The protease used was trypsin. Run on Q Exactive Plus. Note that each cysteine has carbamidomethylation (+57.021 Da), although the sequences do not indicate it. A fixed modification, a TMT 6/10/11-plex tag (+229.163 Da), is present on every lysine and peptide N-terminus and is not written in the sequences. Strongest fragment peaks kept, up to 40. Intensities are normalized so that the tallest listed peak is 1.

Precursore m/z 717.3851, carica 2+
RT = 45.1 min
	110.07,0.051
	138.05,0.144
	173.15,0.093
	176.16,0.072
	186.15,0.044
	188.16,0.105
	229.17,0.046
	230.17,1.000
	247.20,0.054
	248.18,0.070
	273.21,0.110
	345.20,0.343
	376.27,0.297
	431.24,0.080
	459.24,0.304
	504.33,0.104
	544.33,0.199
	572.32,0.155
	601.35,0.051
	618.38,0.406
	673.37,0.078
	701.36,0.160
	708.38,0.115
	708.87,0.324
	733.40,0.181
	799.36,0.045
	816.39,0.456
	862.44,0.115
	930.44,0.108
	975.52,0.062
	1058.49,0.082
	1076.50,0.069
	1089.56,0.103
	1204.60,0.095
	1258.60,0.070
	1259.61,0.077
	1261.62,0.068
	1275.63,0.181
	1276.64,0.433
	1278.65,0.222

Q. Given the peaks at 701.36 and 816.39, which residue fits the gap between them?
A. The difference is 115.03, which corresponds to aspartate (D), residue mass 115.03.

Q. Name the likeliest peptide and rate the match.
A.
  DNLEDNQK - 99%

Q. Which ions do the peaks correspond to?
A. 376.27 is y1 | 504.33 is y2 | 618.38 is y3 | 733.40 is y4 | 862.44 is y5 | 975.52 is y6 | 1089.56 is y7 | 345.20 is b1 | 459.24 is b2 | 572.32 is b3 | 701.36 is b4 | 816.39 is b5 | 930.44 is b6 | 1058.49 is b7 | 601.35 is y3-NH3 | 799.36 is b5-NH3 | 431.24 is a2 | 544.33 is a3 | 673.37 is a4 | 708.38 is precursor-H2O^2 | 708.87 is precursor-NH3^2 | 230.17 is intact tag

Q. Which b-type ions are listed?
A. b1, b2, b3, b4, b5, b6 and b7.

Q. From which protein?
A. Complement component 5 (C5, A0A0F6QMJ3), residues 273 to 280.